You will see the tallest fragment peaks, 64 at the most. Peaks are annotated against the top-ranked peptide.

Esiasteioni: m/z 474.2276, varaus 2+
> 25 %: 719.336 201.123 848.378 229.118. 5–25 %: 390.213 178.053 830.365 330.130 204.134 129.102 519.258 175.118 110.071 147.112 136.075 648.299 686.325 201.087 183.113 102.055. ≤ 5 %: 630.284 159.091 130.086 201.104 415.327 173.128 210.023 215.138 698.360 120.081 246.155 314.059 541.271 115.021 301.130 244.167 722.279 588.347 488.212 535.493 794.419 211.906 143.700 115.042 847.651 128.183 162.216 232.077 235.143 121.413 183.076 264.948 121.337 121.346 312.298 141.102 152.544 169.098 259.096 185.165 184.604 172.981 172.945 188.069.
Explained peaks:
147.112: y1 +K
204.134: y2 +G
390.213: y3 +W
519.258: y4 +E
648.299: y5 +E
719.336: y6 +A
848.378: y7 +E
229.118: b2 +VE
129.102: y1-H2O
130.086: y1-NH3
630.284: y5-H2O
830.365: y7-H2O
201.123: a2
183.076: EA-H2O internal
201.087: EA internal
330.130: EAE internal
102.055: E immonium
159.091: W immonium
Rank 1: VEAEEWGK (confident, 99%)
Formula: C42H62N10O15 | Error: +1.1 ppm

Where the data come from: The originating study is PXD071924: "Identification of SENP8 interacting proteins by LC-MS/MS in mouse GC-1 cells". In terms of species, the sample is from Mus musculus. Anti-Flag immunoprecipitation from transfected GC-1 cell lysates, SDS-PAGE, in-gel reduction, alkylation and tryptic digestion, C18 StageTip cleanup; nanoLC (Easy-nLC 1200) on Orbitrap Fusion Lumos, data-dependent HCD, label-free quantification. Sample details: strain: GC-1 spermatogonial cell line; material: cell lysate; extract: anti-Flag immunoprecipitation, in-gel digest. The digestion used trypsin. Mass spectrometer: Orbitrap Fusion Lumos. Where isotope peaks gave a fragment's charge, it was converted to its singly charged m/z.